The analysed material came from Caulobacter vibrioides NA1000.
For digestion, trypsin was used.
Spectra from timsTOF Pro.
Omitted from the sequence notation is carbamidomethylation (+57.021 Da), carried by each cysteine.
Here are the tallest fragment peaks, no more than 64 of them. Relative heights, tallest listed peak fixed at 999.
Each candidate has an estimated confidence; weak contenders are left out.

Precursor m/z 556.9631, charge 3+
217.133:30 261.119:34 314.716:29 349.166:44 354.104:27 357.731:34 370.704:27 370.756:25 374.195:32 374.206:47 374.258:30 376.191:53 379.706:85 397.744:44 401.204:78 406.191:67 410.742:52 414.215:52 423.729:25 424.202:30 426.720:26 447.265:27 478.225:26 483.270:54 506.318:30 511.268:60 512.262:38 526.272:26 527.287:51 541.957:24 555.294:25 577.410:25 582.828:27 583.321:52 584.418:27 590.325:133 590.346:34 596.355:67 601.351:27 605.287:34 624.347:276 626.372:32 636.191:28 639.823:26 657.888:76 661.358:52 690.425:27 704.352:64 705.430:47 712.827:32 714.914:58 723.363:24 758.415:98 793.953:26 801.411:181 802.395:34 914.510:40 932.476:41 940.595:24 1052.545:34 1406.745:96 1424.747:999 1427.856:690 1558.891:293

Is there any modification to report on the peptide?
No, none to report.

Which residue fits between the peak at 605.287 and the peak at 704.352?
The residue mass of valine (V) is 99.068, which matches the gap of 99.065.

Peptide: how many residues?
It has 15 residues.

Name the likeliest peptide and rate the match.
{"LMPYLHLPVQAGSDK": "very high"}

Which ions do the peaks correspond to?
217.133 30 a2+
261.119 34 n/a
314.716 29 n/a
349.166 44 y3+
354.104 27 n/a
357.731 34 n/a
370.704 27 n/a
370.756 25 n/a
374.195 32 n/a
374.206 47 internal PYL
374.258 30 n/a
376.191 53 n/a
379.706 85 n/a
397.744 44 n/a
401.204 78 y8++
406.191 67 y4+
410.742 52 n/a
414.215 52 internal YLH
423.729 25 n/a
424.202 30 n/a
426.720 26 n/a
447.265 27 n/a
478.225 26 n/a
483.270 54 b8++
506.318 30 n/a
511.268 60 internal PYLH
512.262 38 n/a
526.272 26 y10++
527.287 51 n/a
541.957 24 n/a
555.294 25 n/a
577.410 25 n/a
582.828 27 y11++
583.321 52 n/a
584.418 27 n/a
590.325 133 n/a
590.346 34 n/a
596.355 67 n/a
601.351 27 n/a
605.287 34 y6+
624.347 276 internal PYLHL
626.372 32 n/a
636.191 28 n/a
639.823 26 n/a
657.888 76 n/a
661.358 52 n/a
690.425 27 n/a
704.352 64 y7+
705.430 47 n/a
712.827 32 n/a
714.914 58 n/a
723.363 24 n/a
758.415 98 n/a
793.953 26 n/a
801.411 181 y8+
802.395 34 n/a
914.510 40 y9+
932.476 41 n/a
940.595 24 n/a
1052.545 34 n/a
1406.745 96 y13-H2O+
1424.747 999 y13+
1427.856 690 n/a
1558.891 293 n/a

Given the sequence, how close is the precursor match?
The calculated m/z equals 556.9641; accordingly, the error equals -1.8 ppm.

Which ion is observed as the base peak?
The annotation at m/z 1424.747 is y13+, which stands for the last 13 residues (PYLHLPVQAGSDK), charge 1+.